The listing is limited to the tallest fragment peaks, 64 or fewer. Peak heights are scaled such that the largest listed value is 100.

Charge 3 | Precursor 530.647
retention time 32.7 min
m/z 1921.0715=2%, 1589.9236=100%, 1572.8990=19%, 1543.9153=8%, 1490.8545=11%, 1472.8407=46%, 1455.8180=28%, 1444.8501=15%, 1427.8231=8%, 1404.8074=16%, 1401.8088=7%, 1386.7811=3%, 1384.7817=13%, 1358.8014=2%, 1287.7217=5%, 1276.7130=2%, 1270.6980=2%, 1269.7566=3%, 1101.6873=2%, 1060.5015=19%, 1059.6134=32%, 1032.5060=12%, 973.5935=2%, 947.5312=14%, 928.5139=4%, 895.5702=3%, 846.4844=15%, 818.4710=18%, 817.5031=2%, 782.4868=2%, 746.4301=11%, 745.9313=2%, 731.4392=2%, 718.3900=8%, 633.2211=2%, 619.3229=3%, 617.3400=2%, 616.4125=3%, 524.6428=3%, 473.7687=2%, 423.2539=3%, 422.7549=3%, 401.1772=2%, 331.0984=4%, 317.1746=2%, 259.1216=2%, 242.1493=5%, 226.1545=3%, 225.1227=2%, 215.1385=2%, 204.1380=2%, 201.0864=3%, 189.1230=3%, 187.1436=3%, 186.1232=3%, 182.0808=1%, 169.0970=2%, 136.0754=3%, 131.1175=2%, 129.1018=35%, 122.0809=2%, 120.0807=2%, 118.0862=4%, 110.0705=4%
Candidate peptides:
  GKKRFEVKKWNAV, firm, 99%
PTMs: none
Share of listed intensity explained: 49%
Bond coverage: 8 of 12
Neutral mass: 1588.919 Da
What each peak is:
ion	m/z
y1	118.0862
y2	189.1230
y5	617.3400
y7^2+	422.7549
y10	1276.7130
y11	1404.8074
b2	186.1232
b6	746.4301
b7^2+	423.2539
b8	973.5935
b9	1101.6873
b11	1401.8088
b12	1472.8407
b2-17	169.0970
b10-18	1269.7566
b11-17	1384.7817
b12-17	1455.8180
a12	1444.8501
precursor-18^3+	524.6428
precursor	1589.9236
F immonium	120.0807

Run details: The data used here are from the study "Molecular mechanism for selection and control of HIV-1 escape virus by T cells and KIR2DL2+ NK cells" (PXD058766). Organisms in this study: Homo sapiens and Human immunodeficiency virus 1. The sample: strain: CD4.221-C*12:02; material: B lymphoblastoid cells; treatment: HIV-1 NL4-3 infection; genotype: virus wild type; time: 3 days post infection; extract: HLA class I peptides (W6/32 immunoprecipitation); fraction: odd fraction pool. Which protease was used? None; the peptides were measured undigested. Spectrometer: Q Exactive HF.